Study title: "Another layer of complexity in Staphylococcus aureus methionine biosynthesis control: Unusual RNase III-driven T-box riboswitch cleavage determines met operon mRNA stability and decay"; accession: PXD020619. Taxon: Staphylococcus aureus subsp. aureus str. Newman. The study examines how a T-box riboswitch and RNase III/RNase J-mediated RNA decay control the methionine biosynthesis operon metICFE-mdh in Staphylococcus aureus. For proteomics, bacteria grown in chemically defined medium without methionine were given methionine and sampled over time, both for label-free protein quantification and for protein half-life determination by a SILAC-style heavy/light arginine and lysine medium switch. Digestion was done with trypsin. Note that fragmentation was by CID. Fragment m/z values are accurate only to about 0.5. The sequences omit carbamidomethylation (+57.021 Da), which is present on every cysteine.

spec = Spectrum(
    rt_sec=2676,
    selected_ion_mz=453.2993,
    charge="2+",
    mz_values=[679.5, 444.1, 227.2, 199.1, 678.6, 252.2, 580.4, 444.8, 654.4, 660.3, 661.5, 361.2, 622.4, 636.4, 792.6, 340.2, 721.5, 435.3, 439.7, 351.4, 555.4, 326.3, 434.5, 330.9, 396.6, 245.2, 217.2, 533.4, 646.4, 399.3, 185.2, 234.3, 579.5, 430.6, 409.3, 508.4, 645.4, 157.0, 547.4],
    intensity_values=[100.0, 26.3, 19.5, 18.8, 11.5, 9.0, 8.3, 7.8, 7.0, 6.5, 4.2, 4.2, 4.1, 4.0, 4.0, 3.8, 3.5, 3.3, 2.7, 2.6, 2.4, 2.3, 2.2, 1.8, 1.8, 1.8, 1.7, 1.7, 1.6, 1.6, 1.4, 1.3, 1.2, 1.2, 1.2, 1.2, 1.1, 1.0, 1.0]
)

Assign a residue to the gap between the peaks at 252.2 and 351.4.
The spacing comes out at 99.2. That corresponds to valine (V), residue mass 99.1.

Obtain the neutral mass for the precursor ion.
The m/z less the proton mass (1.00728), all multiplied by 2, is 904.584 Da.

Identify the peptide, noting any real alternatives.
  IIVQTVPK(+8.01), probability 99%

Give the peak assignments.
y2 (252.2); y3 (351.4); y5 (580.4); y6 (679.5); y6 2+ (340.2); y7 (792.6); b2 (227.2); b3 (326.3); b5 (555.4); b6 (654.4); y4-H2O (434.5); y4-NH3 (435.3); b6-H2O (636.4); a2 (199.1); p-H2O 2+ (444.1)